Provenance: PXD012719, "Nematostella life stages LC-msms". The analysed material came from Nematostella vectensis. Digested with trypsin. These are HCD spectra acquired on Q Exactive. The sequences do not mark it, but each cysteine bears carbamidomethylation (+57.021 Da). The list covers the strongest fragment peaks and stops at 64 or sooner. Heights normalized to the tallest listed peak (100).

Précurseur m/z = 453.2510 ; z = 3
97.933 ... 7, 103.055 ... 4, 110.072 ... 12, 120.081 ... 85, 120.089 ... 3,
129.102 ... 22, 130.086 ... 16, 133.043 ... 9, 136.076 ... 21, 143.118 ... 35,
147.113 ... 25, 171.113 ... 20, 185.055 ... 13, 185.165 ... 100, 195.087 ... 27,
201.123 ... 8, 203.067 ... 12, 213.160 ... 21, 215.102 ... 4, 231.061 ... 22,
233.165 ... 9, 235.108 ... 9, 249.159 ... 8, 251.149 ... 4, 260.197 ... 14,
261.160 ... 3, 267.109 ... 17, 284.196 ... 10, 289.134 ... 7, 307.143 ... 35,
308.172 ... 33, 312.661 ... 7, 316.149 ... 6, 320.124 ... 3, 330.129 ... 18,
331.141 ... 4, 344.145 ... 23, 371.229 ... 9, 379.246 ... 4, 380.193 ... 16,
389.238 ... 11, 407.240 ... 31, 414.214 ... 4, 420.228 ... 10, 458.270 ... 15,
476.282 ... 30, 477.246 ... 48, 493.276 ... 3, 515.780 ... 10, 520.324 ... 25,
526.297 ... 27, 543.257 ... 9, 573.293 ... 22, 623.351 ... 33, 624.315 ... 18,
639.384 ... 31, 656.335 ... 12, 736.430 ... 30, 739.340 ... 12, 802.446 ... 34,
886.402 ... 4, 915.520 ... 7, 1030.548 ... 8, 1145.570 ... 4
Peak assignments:
- y1, 147.113
- y2, 260.197
- y3, 389.238
- y4, 526.297
- y5, 639.384
- y6, 802.446
- y7, 915.520
- y7(2+), 458.270
- y8, 1030.548
- y8(2+), 515.780
- y9, 1145.570
- y9(2+), 573.293
- b2, 213.160
- y1-18, 129.102
- y1-17, 130.086
- y3-18, 371.229
- a2, 185.165
- internal VDD, 330.129
- internal DDL, 344.145
- internal LHE, 380.193
- internal YLH, 414.214
- internal LHEL, 493.276
- internal YLHE, 543.257
- immonium H, 110.072
- immonium Y, 136.076
Top candidate: LVDDLYLHELK
Assignment confidence: near certain, 99%
Not ruled out: n/a
Molecular formula: C63H100N14O19
Calculated mass: 1356.7289 Da
Matched intensity: 42%
Observed mass: 1356.731 Da
Order taken from the database: L1-V2
Likely co-fragmented peptide: GHIVLTDFGLCK/3 at m/z 453.91, with b2 195.087, y2 307.143, b3 308.172, b4 407.240, y3 420.228, y4 477.246, b5 520.324, y5 624.315, y6 739.340